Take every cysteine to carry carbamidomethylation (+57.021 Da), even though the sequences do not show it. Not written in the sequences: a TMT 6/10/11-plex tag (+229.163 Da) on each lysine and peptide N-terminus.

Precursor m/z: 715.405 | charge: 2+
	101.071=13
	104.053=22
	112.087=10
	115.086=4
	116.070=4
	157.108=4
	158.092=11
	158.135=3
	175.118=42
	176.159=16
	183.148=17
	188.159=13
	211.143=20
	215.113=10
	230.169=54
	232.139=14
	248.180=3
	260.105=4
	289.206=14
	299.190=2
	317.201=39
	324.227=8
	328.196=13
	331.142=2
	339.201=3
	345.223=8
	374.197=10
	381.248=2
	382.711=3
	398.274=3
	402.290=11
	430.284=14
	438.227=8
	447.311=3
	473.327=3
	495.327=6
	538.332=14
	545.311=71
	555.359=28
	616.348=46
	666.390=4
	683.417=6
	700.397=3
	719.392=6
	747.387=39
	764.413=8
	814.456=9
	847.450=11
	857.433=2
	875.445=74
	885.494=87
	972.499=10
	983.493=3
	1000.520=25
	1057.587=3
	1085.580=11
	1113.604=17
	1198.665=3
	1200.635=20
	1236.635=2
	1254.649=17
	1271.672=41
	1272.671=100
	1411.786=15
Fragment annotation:
175.12: y1 +R
232.14: y2 +G
345.22: y3 +L
555.36: y5 +PL
683.42: y6 +Q
814.46: y7 +M
885.49: y8 +A
1000.52: y9 +D
1113.60: y10 +I
317.20: b1 +S
430.28: b2 +I
545.31: b3 +D
616.35: b4 +A
747.39: b5 +M
875.45: b6 +Q
972.50: b7 +P
1085.58: b8 +L
1198.67: b9 +L
157.11: y1-H2O
158.09: y1-NH3
215.11: y2-NH3
328.20: y3-NH3
538.33: y5-NH3
666.39: y6-NH3
983.49: y9-NH3
857.43: b6-H2O
289.21: a1
402.29: a2
719.39: a5
847.45: a6
1057.59: a8
183.15: internal PL-CO
211.14: internal PL
260.11: internal MQ
324.23: internal PLL
331.14: internal AMQ
339.20: internal QPL
381.25: internal PLLG
101.07: Q immonium
104.05: M immonium
112.09: R-NH3 immonium
230.17: whole tag
Rank 1: SIDAMQPLLGR
Match confidence: almost certain
Theoretical neutral mass: 1428.7962 Da
Explained intensity: 74%
Bonds covered: 10 of 10
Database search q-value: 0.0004
Protein match: VWFA domain-containing protein (NEMVEDRAFT_v1g207953, A7S7E3)
Species: Nematostella vectensis
Order not shown by the fragments: none

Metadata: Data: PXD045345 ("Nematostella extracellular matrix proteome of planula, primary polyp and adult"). The sample was obtained from Nematostella vectensis. Recorded for this sample: material: decellularized mesoglea (extracellular matrix). Proteolysis: trypsin. MS/MS acquired on Q Exactive.